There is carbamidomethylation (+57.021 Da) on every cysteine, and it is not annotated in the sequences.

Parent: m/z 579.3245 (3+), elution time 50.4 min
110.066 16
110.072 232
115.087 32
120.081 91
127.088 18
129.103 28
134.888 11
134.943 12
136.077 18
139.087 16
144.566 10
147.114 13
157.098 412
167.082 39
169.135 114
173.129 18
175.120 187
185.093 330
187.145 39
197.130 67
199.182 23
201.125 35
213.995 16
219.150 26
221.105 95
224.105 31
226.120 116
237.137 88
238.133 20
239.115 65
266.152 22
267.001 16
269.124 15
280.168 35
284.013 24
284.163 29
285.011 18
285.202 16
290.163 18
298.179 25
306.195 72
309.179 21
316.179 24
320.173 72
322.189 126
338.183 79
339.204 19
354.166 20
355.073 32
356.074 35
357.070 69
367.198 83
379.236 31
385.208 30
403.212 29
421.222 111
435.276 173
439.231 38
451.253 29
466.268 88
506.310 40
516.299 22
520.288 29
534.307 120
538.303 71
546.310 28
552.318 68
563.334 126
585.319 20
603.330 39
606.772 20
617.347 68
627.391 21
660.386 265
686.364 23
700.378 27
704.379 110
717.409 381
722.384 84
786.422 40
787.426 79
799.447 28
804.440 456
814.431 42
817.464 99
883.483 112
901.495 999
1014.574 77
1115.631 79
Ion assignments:
ion	m/z
y8	901.495
y7	804.440
a2	157.098
y6	717.409
b2	185.093
y5	660.386
imm H	110.072
y1	175.120
y3	435.276
y2	322.189
y4	563.334
internal-PVTVH	534.307
internal-PQ	226.120
internal-PV-CO	169.135
y8-H2O	883.483
b7-H2O	704.379
b8-H2O	817.464
internal-HT-H2O	221.105
imm F	120.081
internal-VH	237.137
b5-H2O	466.268
b7	722.384
b4-H2O	367.198
y10	1115.631
internal-TVH	338.183
y9	1014.574
internal-TVH-H2O	320.173
internal-PV	197.130
internal-HT	239.115
y7-H2O	786.422
b6-H2O	603.330
b2-H2O	167.082
internal-TVHT	439.231
internal-PVT-H2O	280.168
internal-VT	201.125
b4	385.208
b3	284.163
y8++	451.253
y4-NH3	546.310
y6-NH3	700.378
internal-PVT	298.179
b3-H2O	266.152
internal-PQL	339.204
internal-VT-CO	173.129
Interpretation: SPVTVHTLPSGPQLFR, firm
Elemental formula: C79H126N22O22; Calculated monoisotopic mass: 1734.9417 Da; Error: +5.7 ppm; Intensity explained: 80%; Cleavages seen: 13 of 15; From protein: Glucocorticoid modulatory element-binding protein 1 (GMEB1, Q9Y692); Precursor neutral mass: 1734.952 Da; Stretches of unproven order: S1-P2, V5-H6

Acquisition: The sample analysed here came from Homo sapiens. Fragmentation method: HCD.